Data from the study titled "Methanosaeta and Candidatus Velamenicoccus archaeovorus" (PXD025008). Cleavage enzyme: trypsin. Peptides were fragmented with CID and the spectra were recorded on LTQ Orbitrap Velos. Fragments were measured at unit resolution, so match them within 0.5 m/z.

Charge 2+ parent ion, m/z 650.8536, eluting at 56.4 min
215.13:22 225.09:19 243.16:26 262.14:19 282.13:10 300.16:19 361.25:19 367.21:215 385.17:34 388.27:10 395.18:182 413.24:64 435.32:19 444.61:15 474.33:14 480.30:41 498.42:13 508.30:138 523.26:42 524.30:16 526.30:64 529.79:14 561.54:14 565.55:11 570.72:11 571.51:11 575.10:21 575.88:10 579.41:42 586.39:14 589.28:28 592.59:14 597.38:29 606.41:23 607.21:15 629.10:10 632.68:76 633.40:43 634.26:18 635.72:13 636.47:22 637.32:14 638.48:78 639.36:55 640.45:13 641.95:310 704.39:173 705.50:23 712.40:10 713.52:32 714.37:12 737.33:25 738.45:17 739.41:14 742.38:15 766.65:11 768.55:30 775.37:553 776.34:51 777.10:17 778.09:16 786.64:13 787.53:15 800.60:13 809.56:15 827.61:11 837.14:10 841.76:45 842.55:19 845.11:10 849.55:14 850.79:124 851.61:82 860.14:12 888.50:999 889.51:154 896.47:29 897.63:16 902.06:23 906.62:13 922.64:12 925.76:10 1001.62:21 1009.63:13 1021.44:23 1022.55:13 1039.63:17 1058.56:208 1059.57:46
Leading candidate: EIGIIADDLVDK, confident, 99%
Modifications: none; Monoisotopic mass: 1299.6922 Da; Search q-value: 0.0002; Precursor neutral mass: 1299.693 Da; Residues whose order the peaks leave open: E1-I2, D8-K12
Fragment matches: 215.13 a_2 | 243.16 b_2 | 385.17 a_4 | 395.18 b_4-H2O | 413.24 b_4 | 508.30 b_5-H2O | 526.30 b_5 | 579.41 b_6-H2O | 589.28 y_5 | 597.38 b_6 | 641.95 precursor-H2O++ | 704.39 y_6 | 705.50 y_6 13C | 775.37 y_7 | 776.34 y_7 13C | 888.50 y_8 | 889.51 y_8 13C | 1001.62 y_9 | 1058.56 y_10 | 1059.57 y_10 13C